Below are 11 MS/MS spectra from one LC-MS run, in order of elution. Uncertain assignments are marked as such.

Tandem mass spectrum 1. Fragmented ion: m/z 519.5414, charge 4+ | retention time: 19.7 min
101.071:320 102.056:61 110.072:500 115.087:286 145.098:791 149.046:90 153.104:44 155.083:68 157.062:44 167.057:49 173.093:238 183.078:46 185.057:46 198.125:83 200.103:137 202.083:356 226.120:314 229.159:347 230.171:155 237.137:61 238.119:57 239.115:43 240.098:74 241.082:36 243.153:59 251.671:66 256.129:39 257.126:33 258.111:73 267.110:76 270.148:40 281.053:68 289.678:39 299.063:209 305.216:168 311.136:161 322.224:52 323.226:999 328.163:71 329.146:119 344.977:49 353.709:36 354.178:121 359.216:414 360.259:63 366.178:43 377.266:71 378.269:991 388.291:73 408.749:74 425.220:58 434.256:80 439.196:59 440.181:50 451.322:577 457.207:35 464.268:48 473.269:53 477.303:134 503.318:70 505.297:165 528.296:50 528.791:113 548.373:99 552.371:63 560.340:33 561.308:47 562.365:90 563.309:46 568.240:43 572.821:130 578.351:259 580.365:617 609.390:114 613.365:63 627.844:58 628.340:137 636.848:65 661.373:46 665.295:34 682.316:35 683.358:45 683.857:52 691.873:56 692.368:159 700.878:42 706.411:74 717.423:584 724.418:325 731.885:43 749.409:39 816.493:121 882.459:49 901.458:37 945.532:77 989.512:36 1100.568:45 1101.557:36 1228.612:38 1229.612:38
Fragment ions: 451.322 -> y1 +K[+304.2071]; 580.365 -> y2 +E; 717.423 -> y3 +H; 359.216 -> y3 2+; 816.493 -> y4 +V; 408.749 -> y4 2+; 945.532 -> y5 +E; 473.269 -> y5 2+; 572.821 -> y7 2+ +AQ; 636.848 -> y8 2+ +Q; 700.878 -> y9 2+ +Q; 749.409 -> y10 2+ +P; 477.303 -> b2 +[+304.2071]-TA; 578.351 -> b3 +T; 464.268 -> y5-H2O 2+; 528.296 -> y6-H2O 2+; 528.791 -> y6-NH3 2+; 627.844 -> y8-H2O 2+; 628.340 -> y8-NH3 2+; 691.873 -> y9-H2O 2+; 692.368 -> y9-NH3 2+; 560.340 -> b3-H2O; 378.269 -> a1; 270.148 -> int. ATP; 311.136 -> int. AQE-H2O; 328.163 -> int. QQA; 329.146 -> int. AQE; 354.178 -> int. PQQ; 366.178 -> int. EVH; 457.207 -> int. QAQE; 682.316 -> int. PQQAQE; 101.071 -> imm. Q; 102.056 -> imm. E; 110.072 -> imm. H; 305.216 -> cleaved tag
Match: [+304.2071]-TATPQQAQEVHEK[+304.2071]
Estimated confidence: firm
Alternatives: none found
Calculated mass: 2074.1304 Da; Residues the ladder does not order: T1-A2, A7-Q8

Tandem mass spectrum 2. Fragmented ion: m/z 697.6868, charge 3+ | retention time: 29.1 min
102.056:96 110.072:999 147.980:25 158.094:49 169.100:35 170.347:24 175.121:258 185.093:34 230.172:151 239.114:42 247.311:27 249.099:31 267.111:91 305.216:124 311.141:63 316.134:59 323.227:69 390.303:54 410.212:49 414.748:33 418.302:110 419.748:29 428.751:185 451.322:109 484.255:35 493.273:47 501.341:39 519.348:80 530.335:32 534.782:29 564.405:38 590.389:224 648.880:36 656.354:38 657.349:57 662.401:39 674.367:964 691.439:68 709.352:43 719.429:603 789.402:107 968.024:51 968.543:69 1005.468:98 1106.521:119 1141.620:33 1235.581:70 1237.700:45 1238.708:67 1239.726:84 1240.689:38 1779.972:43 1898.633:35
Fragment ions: 175.121 -> y1 +R; 674.367 -> y6; 789.402 -> y7 +D; 1005.468 -> y9 +TD; 1106.521 -> y10 +T; 1235.581 -> y11 +E; 418.302 -> b1 +[+304.2071]-I; 519.348 -> b2 +T; 590.389 -> b3 +A; 719.429 -> b4 +E; 428.751 -> b5 2+ +H; 493.273 -> b6 2+ +E; 709.352 -> b10 2+; 158.094 -> y1-NH3; 656.354 -> y6-H2O; 657.349 -> y6-NH3; 501.341 -> b2-H2O; 419.748 -> b5-H2O 2+; 484.255 -> b6-H2O 2+; 534.782 -> b7-H2O 2+; 390.303 -> a1; 691.439 -> a4; 185.093 -> int. PS; 239.114 -> int. EH-CO; 249.099 -> int. EH-H2O; 267.111 -> int. EH; 316.134 -> int. PSM; 102.056 -> imm. E; 110.072 -> imm. H; 305.216 -> cleaved tag
Match: [+304.2071]-ITAEHETTDDPSMLAR
Estimated confidence: firm
Alternatives: none found
Calculated mass: 2090.0275 Da; Residues the ladder does not order: T8-D9, P11-A15

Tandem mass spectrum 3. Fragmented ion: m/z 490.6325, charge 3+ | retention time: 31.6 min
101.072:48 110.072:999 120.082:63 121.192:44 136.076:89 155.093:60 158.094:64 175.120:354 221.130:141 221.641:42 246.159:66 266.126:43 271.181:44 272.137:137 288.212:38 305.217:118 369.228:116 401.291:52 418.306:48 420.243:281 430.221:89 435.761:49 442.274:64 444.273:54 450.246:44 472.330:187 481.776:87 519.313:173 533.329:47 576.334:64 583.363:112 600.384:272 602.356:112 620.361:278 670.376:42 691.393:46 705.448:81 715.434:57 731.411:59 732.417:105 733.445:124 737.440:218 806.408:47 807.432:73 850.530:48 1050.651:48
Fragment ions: 175.120 -> y1 +R; 401.291 -> y3 +LL; 472.330 -> y4 +A; 600.384 -> y5 +Q; 737.440 -> y6 +H; 369.228 -> y6 2+; 850.530 -> y7 +L; 1050.651 -> y9 +VT; 420.243 -> b1 +[+304.2071]-D; 519.313 -> b2 +V; 620.361 -> b3 +T; 733.445 -> b4 +L; 435.761 -> b5 2+ +H; 158.094 -> y1-NH3; 271.181 -> y2-NH3; 583.363 -> y5-NH3; 602.356 -> b3-H2O; 715.434 -> b4-H2O; 705.448 -> a4; 266.126 -> int. HQ; 450.246 -> int. LHQA; 101.072 -> imm. Q; 110.072 -> imm. H; 305.217 -> cleaved tag
Match: [+304.2071]-DVTLHQALLR
Estimated confidence: firm
Alternatives: none found
Calculated mass: 1468.8687 Da; Residues the ladder does not order: none

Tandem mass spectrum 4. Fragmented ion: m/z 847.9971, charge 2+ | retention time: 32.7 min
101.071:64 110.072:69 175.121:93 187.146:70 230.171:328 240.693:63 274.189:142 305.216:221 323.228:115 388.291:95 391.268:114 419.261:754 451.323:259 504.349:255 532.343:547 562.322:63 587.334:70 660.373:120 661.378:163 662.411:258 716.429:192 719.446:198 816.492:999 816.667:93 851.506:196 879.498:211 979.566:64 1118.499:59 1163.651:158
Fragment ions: 451.323 -> y1 +K[+304.2071]; 662.411 -> y3 +PN; 719.446 -> y4 +G; 816.492 -> y5 +P; 979.566 -> y6 +Y; 1163.651 -> y8 +PS; 419.261 -> b1 +[+304.2071]-N; 532.343 -> b2 +L; 716.429 -> b4 +PS; 879.498 -> b5 +Y; 391.268 -> a1; 504.349 -> a2; 851.506 -> a5; 305.216 -> cleaved tag
Match: [+304.2071]-NLPSYPGPNK[+304.2071]
Estimated confidence: firm
Alternatives: none found
Calculated mass: 1693.9649 Da; Residues the ladder does not order: P3-S4, P8-N9

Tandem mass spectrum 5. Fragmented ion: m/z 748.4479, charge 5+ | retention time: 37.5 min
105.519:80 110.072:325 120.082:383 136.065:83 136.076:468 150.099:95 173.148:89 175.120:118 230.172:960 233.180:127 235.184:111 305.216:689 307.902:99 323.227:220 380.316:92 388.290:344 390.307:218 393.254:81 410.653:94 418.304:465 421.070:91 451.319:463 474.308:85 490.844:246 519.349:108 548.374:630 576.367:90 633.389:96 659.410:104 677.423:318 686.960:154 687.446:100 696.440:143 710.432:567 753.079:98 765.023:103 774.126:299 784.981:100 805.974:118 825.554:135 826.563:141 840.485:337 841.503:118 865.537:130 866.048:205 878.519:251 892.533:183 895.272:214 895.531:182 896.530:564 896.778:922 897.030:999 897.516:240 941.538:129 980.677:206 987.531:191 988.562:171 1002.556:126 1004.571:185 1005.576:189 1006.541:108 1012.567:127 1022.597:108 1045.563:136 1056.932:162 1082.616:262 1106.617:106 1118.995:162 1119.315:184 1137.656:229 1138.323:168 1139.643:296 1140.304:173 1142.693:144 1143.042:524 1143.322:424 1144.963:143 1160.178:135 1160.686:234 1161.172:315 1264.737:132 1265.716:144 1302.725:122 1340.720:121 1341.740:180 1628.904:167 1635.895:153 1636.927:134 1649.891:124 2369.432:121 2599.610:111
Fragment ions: 451.319 -> y1 +K[+304.2071]; 548.374 -> y2 +P; 980.677 -> y3 +K[+304.2071]; 490.844 -> y3 2+; 865.537 -> y7 2+; 1160.178 -> y12 2+; 418.304 -> b1 +[+304.2071]-I; 519.349 -> b2 +T; 576.367 -> b3 +G; 677.423 -> b4 +T; 840.485 -> b5 +Y; 710.432 -> b7 2+ +FK[+304.2071]; 659.410 -> b4-H2O; 390.307 -> a1; 120.082 -> imm. F; 136.076 -> imm. Y; 305.216 -> cleaved tag; 1160.686 -> y12 2+ 13C
Match: [+304.2071]-ITGTYFK[+304.2071]PSLYESDK[+304.2071]DK[+304.2071]PK[+304.2071]
Estimated confidence: firm
Alternatives: none found
Calculated mass: 3737.1722 Da; Residues the ladder does not order: F6-K7, P8-E12, S13-D16

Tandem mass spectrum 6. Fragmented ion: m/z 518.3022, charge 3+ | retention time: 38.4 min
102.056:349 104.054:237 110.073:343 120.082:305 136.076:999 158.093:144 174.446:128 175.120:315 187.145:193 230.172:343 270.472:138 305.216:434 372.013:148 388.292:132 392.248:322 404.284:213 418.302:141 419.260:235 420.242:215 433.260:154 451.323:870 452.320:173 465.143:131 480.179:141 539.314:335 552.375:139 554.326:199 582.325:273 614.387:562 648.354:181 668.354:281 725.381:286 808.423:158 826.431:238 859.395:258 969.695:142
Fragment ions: 451.323 -> y1 +K[+304.2071]; 614.387 -> y2 +Y; 392.248 -> b1 +[+304.2071]-S; 539.314 -> b2 +F; 668.354 -> b3 +E; 725.381 -> b4 +G; 826.431 -> b5 +T; 808.423 -> b5-H2O; 102.056 -> imm. E; 120.082 -> imm. F; 136.076 -> imm. Y; 305.216 -> cleaved tag
Match: [+304.2071]-SFEGTLYK[+304.2071]
Estimated confidence: firm
Alternatives: none found
Calculated mass: 1551.8794 Da; Residues the ladder does not order: none

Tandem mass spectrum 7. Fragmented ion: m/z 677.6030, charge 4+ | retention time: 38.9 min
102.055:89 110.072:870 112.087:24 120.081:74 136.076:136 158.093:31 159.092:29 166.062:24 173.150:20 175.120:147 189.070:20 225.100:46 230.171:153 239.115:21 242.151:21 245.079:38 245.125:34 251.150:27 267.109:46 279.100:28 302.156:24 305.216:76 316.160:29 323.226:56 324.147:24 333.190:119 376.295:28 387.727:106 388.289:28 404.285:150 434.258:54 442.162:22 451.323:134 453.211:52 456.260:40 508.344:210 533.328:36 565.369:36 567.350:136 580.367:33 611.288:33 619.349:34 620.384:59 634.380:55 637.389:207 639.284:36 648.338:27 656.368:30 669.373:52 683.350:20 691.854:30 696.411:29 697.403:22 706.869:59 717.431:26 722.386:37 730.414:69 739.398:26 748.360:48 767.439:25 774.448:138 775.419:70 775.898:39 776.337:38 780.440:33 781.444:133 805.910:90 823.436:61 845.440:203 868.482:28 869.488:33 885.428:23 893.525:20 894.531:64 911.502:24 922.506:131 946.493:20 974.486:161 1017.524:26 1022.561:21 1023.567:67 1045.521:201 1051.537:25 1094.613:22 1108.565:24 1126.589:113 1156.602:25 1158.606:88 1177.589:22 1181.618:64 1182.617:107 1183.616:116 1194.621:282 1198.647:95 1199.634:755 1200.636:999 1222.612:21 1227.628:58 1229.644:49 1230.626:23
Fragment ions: 451.323 -> y1 +K[+304.2071]; 508.344 -> y2 +G; 637.389 -> y3 +E; 774.448 -> y4 +H; 387.727 -> y4 2+; 911.502 -> y5 +H; 456.260 -> y5 2+; 706.869 -> y9 2+; 404.285 -> b1 +[+304.2071]-V; 567.350 -> b2 +Y; 730.414 -> b3 +Y; 845.440 -> b4 +D; 974.486 -> b5 +E; 1045.521 -> b6 +A; 1158.606 -> b7 +I; 648.338 -> b8 2+ +H; 691.854 -> b9 2+ +S; 805.910 -> b11 2+ +ID; 823.436 -> y11-NH3 2+; 739.398 -> b10-H2O 2+; 946.493 -> a5; 1017.524 -> a6; 225.100 -> int. HS; 239.115 -> int. HE-CO; 245.079 -> int. DE; 251.150 -> int. IH; 267.109 -> int. HE; 279.100 -> int. YD; 324.147 -> int. WH; 442.162 -> int. YYD; 453.211 -> int. HSID; 102.055 -> imm. E; 110.072 -> imm. H; 136.076 -> imm. Y; 159.092 -> imm. W; 305.216 -> cleaved tag
Match: [+304.2071]-VYYDEAIHSIDWHHEGK[+304.2071]
Estimated confidence: firm
Alternatives: none found
Calculated mass: 2706.3687 Da; Residues the ladder does not order: I10-D11
Likely interfering peptide: [+304.2071]-EVTFLEASR, charge 2, m/z 678.38; its peaks: 175.120 -> y1; 333.190 -> y3; 533.328 -> b2; 634.380 -> b3; 722.386 -> y6; 781.444 -> b4; 894.531 -> b5; 922.506 -> y8; 1094.613 -> b7

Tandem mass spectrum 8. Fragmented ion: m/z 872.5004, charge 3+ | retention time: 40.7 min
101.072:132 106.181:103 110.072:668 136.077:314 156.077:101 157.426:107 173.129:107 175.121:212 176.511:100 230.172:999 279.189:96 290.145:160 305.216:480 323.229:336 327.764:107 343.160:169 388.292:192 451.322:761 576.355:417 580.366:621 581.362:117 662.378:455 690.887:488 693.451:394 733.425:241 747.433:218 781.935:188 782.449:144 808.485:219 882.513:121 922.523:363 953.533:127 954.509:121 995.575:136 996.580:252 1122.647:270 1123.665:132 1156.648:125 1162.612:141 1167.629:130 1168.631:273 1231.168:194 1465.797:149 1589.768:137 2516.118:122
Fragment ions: 451.322 -> y1 +K[+304.2071]; 580.366 -> y2 +E; 693.451 -> y3 +I; 808.485 -> y4 +D; 922.523 -> y5 +N; 1122.647 -> y7 +SL; 576.355 -> b5 2+; 662.378 -> b7 2+ +GD; 690.887 -> b8 2+ +G; 747.433 -> b9 2+ +I; 781.935 -> b10-H2O 2+; 305.216 -> cleaved tag
Match: [+304.2071]-GK[+304.2071]LEDGDGISLNDIEK[+304.2071]
Estimated confidence: firm
Alternatives: none found
Calculated mass: 2614.4635 Da; Residues the ladder does not order: G1-D5, G6-D7, S10-L11

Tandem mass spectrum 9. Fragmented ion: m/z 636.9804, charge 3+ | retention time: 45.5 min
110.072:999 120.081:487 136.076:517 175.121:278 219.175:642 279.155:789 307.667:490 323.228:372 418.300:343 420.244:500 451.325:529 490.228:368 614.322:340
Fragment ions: 175.121 -> y1 +R; 420.244 -> b1 +[+304.2071]-D; 279.155 -> b2 2+ +H; 614.322 -> b3 +G; 307.667 -> b3 2+; 490.228 -> b6 2+ +YSD; 110.072 -> imm. H; 120.081 -> imm. F; 136.076 -> imm. Y
Match: [+304.2071]-DHGYSDVFQAYFR
Estimated confidence: good
Alternatives: none found
Calculated mass: 1907.9127 Da; Residues the ladder does not order: Y4-D6, V7-F12

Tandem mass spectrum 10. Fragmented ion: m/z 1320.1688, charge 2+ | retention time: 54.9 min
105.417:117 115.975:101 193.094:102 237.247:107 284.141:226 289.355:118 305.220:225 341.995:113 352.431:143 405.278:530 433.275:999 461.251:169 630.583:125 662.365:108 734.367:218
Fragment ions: 461.251 -> y4; 734.367 -> y6 +C[+57.0215]I; 433.275 -> b1 +[+304.2071]-Q; 405.278 -> a1; 284.141 -> int. PW
Match: [+304.2071]-QPWYQLSNNEVIEC[+57.0215]ITQGR
Estimated confidence: tentative
Alternatives: none found

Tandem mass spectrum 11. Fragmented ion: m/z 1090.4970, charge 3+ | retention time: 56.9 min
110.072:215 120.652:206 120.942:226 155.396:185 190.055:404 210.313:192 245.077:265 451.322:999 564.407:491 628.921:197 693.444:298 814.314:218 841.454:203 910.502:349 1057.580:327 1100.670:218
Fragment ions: 451.322 -> y1 +K[+304.2071]; 564.407 -> y2 +L; 693.444 -> y3 +E; 910.502 -> y5 +GC[+57.0215]; 1057.580 -> y6 +F; 190.055 -> b1 +[+42.0106]-M[+15.9949]; 245.077 -> int. ED
Match: [+42.0106]-M[+15.9949]EDSMDMDMSPLRPQNYLFGC[+57.0215]ELK[+304.2071]
Estimated confidence: tentative
Alternatives: [+42.0106]-MEDSMDMDM[+15.9949]SPLRPQNYLFGC[+57.0215]ELK[+304.2071], speculative; [+42.0106]-MEDSM[+15.9949]DMDMSPLRPQNYLFGC[+57.0215]ELK[+304.2071], speculative; [+42.0106]-MEDSMDM[+15.9949]DMSPLRPQNYLFGC[+57.0215]ELK[+304.2071], speculative
The site of the modification is ambiguous.

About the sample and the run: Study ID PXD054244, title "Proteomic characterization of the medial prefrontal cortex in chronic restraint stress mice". The biological material was derived from Mus musculus. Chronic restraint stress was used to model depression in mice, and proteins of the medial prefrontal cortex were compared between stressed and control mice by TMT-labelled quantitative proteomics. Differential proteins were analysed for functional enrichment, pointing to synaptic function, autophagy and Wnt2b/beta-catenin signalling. Sample conditions: material: medial prefrontal cortex. Digestion of the proteins employed trypsin. What were the spectra measured on? Orbitrap Fusion Lumos.